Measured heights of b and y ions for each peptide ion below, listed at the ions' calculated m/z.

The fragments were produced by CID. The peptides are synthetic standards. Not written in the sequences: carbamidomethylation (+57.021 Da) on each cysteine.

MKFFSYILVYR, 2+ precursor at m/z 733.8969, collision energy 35
260.143	12	b2
338.182	9	y2
407.211	20	b3
437.251	12	y3
550.335	18	y4
554.280	12	b4
641.312	6	b5
663.419	14	y5
668.377	22	y10^2
804.375	6	b6
826.482	19	y6
913.514	40	y7
917.459	12	b7
1030.543	11	b8
1060.583	56	y8
1129.611	10	b9
1207.651	100	y9
1292.675	4	b10
1335.746	2	y10

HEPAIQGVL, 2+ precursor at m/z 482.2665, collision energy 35
288.192	2	y3
367.185	8	b7^2
416.719	100	b8^2
548.283	4	b5
676.341	5	b6
733.363	8	b7
832.431	5	b8

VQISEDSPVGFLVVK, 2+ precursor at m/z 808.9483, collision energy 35
228.134	5	b2
246.181	7	y2
341.218	18	b3
345.250	14	y3
428.250	5	b4
429.776	1	y8^2
458.334	32	y4
557.293	12	b5
595.327	2	y11^2
605.402	8	y5
662.424	34	y6
672.320	21	b6
695.385	31	y13^2
759.352	33	b7
761.492	3	y7
856.405	1	b8
858.545	65	y8
945.577	46	y9
955.473	18	b9
1012.495	5	b10
1060.604	57	y10
1159.563	29	b11
1189.646	31	y11
1272.647	21	b12
1276.678	100	y12
1371.715	30	b13
1389.762	90	y13
1470.784	24	b14

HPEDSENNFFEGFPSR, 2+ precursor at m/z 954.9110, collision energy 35
359.204	19	y3
462.178	2	b8^2
479.188	4	b4
506.272	6	y4
563.294	26	y5
566.221	2	b5
607.783	1	y10^2
672.304	2	y11^2
673.768	1	b11^2
692.336	11	y6
695.263	4	b6
715.820	1	y12^2
809.306	9	b7
824.339	5	b14^2
837.855	2	y14^2
839.405	10	y7
867.855	6	b15^2
886.382	100	y15^2
923.349	29	b8
986.473	7	y8
1070.417	5	b9
1100.516	8	y9
1214.559	9	y10
1217.486	4	b10
1343.601	4	y11
1346.528	13	b11
1403.550	1	b12
1430.634	24	y12
1545.661	29	y13
1550.618	8	b13
1674.703	39	y14
1771.756	4	y15

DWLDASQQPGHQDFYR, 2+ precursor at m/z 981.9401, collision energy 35
302.114	2	b2
338.182	1	y2
415.198	3	b3
485.251	10	y3
530.225	3	b4
600.278	6	y4
601.262	6	b5
682.305	3	b12^2
688.294	5	b6
717.331	22	y12^2
728.336	10	y5
774.845	8	y13^2
816.352	4	b7
831.387	12	y14^2
865.395	6	y6
922.417	7	y7
924.427	31	y15^2
944.411	11	b8
1019.469	100	y8
1147.528	10	y9
1235.544	6	b11
1275.587	5	y10
1362.619	11	y11
1363.603	9	b12
1433.656	3	y12
1478.630	7	b13
1548.683	4	y13
1625.698	2	b14
1788.761	3	b15

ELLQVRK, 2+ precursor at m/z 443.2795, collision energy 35
147.113	11	y1
243.134	33	b2
265.674	6	y4^2
303.214	25	y2
322.216	62	y5^2
356.218	7	b3
370.227	2	b6^2
378.758	60	y6^2
402.282	54	y3
484.277	3	b4
530.341	81	y4
583.345	3	b5
643.425	100	y5
739.446	36	b6

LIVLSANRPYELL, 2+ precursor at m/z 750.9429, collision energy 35
227.175	3	b2
245.186	4	y2
326.244	8	b3
439.328	5	b4
482.801	1	b9^2
526.360	4	b5
537.292	2	y4
564.332	2	b10^2
588.325	2	y10^2
597.397	5	b6
628.854	93	b11^2
634.345	37	y5
637.859	11	y11^2
685.396	100	b12^2
694.401	6	y12^2
711.440	5	b7
790.446	7	y6
867.541	45	b8
904.489	14	y7
975.526	14	y8
1062.558	22	y9
1127.657	6	b10
1175.642	9	y10
1256.700	30	b11
1274.710	5	y11
1369.784	1	b12

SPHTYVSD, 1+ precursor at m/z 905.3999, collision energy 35
423.199	2	b4
483.209	2	y4
584.256	2	y5
586.262	3	b5
685.330	25	b6
721.315	100	y6
772.362	7	b7

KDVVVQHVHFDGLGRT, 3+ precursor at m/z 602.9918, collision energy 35
244.129	4	b2
276.167	1	y2
333.188	2	y3
343.198	4	b3
403.730	4	b7^2
442.266	5	b4
446.272	2	y4
451.728	16	y8^2
453.264	4	b8^2
501.262	7	y9^2
503.294	21	y5
521.793	17	b9^2
541.334	5	b5
569.791	13	y10^2
618.321	11	y6
633.821	3	y11^2
652.841	8	b11^2
669.393	4	b6
681.352	3	b12^2
683.355	31	y12^2
732.889	35	y13^2
737.894	1	b13^2
765.389	22	y7
766.404	11	b14^2
782.423	46	y14^2
806.452	6	b7
839.937	100	y15^2
844.455	5	b15^2
902.448	21	y8
905.520	10	b8
1001.516	4	y9
1138.575	3	y10